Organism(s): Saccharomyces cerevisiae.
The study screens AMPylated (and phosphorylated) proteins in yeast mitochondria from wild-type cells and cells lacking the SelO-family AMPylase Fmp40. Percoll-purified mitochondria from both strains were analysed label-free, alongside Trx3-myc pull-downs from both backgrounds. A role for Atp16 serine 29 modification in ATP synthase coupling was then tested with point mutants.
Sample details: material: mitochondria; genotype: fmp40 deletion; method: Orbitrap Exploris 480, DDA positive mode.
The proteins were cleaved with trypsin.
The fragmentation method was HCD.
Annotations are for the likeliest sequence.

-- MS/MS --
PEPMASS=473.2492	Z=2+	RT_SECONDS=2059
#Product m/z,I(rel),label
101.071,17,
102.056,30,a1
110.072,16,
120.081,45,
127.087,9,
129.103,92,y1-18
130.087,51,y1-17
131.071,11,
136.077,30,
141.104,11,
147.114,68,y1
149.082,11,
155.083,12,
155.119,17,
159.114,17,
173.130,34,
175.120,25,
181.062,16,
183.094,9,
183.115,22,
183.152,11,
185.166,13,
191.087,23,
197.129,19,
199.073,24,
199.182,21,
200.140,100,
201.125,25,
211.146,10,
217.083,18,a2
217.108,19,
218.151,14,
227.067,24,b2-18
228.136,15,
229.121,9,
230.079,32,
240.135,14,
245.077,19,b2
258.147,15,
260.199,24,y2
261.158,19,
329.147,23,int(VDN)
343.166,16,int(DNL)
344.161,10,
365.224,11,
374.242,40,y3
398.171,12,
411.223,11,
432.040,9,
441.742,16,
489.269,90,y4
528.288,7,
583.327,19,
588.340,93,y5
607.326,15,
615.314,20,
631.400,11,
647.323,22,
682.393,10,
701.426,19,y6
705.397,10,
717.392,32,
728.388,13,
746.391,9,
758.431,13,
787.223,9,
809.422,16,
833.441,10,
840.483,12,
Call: EDLVDNLK
Certainty: 0.99
Other candidates: none
Error: +2.5 ppm
Intensity explained: 38%
Protein: Mitochondrial distribution and morphology protein 38 (MDM38, Q08179)
Location: 328-335
Neutral mass: 944.484 Da